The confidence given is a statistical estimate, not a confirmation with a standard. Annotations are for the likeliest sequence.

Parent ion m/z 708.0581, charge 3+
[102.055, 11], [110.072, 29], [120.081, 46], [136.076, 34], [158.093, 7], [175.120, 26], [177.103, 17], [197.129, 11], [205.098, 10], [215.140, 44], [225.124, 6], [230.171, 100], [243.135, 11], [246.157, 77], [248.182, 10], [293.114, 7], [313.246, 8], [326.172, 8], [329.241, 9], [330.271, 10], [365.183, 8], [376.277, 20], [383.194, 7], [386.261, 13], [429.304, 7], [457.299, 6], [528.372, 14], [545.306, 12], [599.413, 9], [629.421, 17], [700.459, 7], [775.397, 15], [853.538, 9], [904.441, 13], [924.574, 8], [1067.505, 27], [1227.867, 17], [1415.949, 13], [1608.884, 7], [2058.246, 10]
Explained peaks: 175.120 -> y1 | 246.157 -> y2 | 545.306 -> y5 | 775.397 -> y7 | 904.441 -> y8 | 1067.505 -> y9 | 1608.884 -> y12 | 243.135 -> b2 | 158.093 -> y1-NH3 | 225.124 -> b2-H2O | 326.172 -> b3-H2O | 383.194 -> b4-H2O | 853.538 -> b6-H2O | 924.574 -> b7-H2O | 102.055 -> a1 | 215.140 -> a2 | 293.114 -> internal-YE | 429.304 -> internal-K[TMT6plex]A | 528.372 -> internal-GLK[TMT6plex] | 599.413 -> internal-GLK[TMT6plex]A | 629.421 -> internal-TGLK[TMT6plex] | 136.076 -> imm Y | 230.171 -> tag ion
Candidates: {"ELTGLK[TMT6plex]ALYETELADAR": 0.99}
Intensity explained: 66% | Backbone bonds with an ion: 8 of 16 | Protein: Lamin-B1 (LMNB1, P20700) | Order taken from the database: E1-L2, T3-L5, K6-L8, T11-E12, L13-D15

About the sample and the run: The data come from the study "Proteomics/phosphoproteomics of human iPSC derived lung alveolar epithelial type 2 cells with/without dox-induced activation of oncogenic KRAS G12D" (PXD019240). The specimen is from Homo sapiens. For digestion, trypsin was used. Instrument | Q Exactive HF-X. Fragments with a clear isotope pattern were recalculated as singly charged ions.